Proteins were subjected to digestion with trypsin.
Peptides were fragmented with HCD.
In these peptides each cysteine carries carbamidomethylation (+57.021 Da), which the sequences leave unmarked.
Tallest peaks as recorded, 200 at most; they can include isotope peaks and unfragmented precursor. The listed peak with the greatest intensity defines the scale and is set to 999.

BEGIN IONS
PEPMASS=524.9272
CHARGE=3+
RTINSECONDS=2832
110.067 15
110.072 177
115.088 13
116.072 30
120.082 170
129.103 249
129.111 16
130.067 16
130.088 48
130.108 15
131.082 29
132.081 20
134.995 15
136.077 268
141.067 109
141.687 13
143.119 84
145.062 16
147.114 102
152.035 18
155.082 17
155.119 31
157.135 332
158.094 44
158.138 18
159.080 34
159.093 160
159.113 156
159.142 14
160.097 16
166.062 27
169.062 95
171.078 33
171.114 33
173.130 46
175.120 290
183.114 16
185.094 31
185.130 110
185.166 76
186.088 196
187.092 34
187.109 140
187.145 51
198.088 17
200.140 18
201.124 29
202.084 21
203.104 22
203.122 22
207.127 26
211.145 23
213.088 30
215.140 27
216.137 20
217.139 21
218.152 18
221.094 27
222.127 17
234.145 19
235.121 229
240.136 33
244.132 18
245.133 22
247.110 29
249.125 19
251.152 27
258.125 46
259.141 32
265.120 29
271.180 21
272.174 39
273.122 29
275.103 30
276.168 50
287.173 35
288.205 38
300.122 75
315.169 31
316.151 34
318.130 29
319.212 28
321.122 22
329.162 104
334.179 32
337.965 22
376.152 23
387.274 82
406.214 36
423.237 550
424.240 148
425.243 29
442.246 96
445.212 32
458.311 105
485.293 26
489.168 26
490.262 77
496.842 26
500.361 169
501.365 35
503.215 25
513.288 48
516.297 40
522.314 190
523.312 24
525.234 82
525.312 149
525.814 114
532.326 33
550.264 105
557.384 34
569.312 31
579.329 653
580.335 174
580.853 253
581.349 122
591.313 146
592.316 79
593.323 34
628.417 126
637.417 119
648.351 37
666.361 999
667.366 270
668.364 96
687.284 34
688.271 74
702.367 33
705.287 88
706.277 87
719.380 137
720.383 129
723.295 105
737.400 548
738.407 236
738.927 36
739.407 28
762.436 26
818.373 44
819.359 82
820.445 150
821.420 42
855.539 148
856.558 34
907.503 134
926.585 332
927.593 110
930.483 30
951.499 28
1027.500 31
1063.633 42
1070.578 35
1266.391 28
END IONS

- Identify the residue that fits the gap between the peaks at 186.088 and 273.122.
  The residue matching the gap of 87.034 is serine (S), residue mass 87.032.

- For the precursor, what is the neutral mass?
  A neutral mass of 1571.760 Da follows from (m/z − 1.00728) × 3.

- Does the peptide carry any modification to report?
  Negative.

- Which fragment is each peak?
  y1 +R 175.120 | y2 +T 276.168 | y3 +F 423.237 | y5 +GV 579.329 | y6 +S 666.361 | y7 +A 737.400 | y9 +GL 907.503 | y10 +Y 1070.578 | b2 +AN 186.088 | b3 +S 273.122 | b5 +TE 503.215 | b7 +YG 723.295 | y2-17 259.141 | y3-17 406.214 | y6-18 648.351 | y7-18 719.380 | b2-17 169.062 | b7-18 705.287 | b7-17 706.277 | b8-18 818.373 | b8-17 819.359 | a2 158.094 | int GL-28 143.119 | int SG 145.062 | int LA-28 157.135 | int GL 171.114 | int LA 185.130 | int NS 202.084 | int YG 221.094 | int SGV 244.132 | int FT 249.125 | int STE-18 300.122 | int ASGV 315.169 | int STE 318.130 | int YGL 334.179 | immonium F 120.082 | immonium Y 136.077 | int LA-28 isotope 158.138 | b2 isotope 187.092 | y3 isotope 424.240 | y3 2nd isotope 425.243 | y5 isotope 580.335 | y6 isotope 667.366 | y6 2nd isotope 668.364 | y7-18 isotope 720.383 | y7 isotope 738.407 | y7 2nd isotope 739.407

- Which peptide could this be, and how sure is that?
  ANSTEYGLASGVFTR
Match probability: 0.99

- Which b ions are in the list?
  b2, b3, b5 and b7.

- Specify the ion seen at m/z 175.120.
  Peak at m/z 175.120, assigned y1: the last residue (R), charge 1+.

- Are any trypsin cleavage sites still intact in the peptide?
  No missed cleavages.

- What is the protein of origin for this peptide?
  Mitochondrial 10-formyltetrahydrofolate dehydrogenase (ALDH1L2, Q3SY69), residues 848 to 862.